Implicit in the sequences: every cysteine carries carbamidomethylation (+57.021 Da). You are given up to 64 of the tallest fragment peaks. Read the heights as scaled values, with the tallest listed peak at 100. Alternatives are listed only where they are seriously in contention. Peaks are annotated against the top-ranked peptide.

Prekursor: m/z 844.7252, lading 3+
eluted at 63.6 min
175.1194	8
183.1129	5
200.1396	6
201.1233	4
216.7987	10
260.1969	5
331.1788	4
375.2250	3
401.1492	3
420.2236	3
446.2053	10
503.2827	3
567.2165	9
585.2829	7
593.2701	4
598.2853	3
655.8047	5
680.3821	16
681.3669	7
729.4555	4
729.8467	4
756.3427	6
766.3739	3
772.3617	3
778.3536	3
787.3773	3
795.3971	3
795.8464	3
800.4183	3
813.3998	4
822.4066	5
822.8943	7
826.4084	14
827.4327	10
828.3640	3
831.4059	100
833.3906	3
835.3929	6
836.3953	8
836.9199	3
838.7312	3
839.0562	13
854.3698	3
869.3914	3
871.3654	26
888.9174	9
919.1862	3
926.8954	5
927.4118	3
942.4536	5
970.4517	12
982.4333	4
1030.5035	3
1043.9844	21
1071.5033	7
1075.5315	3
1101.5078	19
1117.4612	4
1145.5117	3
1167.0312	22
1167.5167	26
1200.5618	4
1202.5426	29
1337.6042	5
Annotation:
y1: 175.1194
y4: 420.2236
y6: 680.3821
y7: 795.3971
y8: 942.4536
y9: 1071.5033
y10: 1200.5618
y11: 1337.6042
y14++: 831.4059
y15++: 888.9174
y16++: 970.4517
y17++: 1043.9844
y18++: 1101.5078
y19++: 1167.0312
y19+++: 778.3536
y20++: 1202.5426
b2: 200.1396
b3: 331.1788
b4: 446.2053
b5: 593.2701
b6: 756.3427
b7: 871.3654
b10++: 598.2853
b13++: 795.8464
b14++: 869.3914
b15++: 926.8954
y14-H2O++: 822.4066
y14-NH3++: 822.8943
b2-NH3: 183.1129
prec-H2O+++: 838.7312
prec-NH3+++: 839.0562
internal IS: 201.1233
ID: KAMDFYDPARHEEFDFISGTR, confident
Mods: none
Chemical formula: C113H162N30O35S
Bond coverage: 15 of 20
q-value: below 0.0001
Order taken from the database: P8-R10, F16-I17, S18-T20

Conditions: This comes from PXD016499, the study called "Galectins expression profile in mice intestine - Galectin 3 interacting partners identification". The analysed material came from Mus musculus. Sample details: strain: C57BL/6; material: jejunum enterocytes. Enzyme: trypsin. The peptide ions were fragmented by HCD.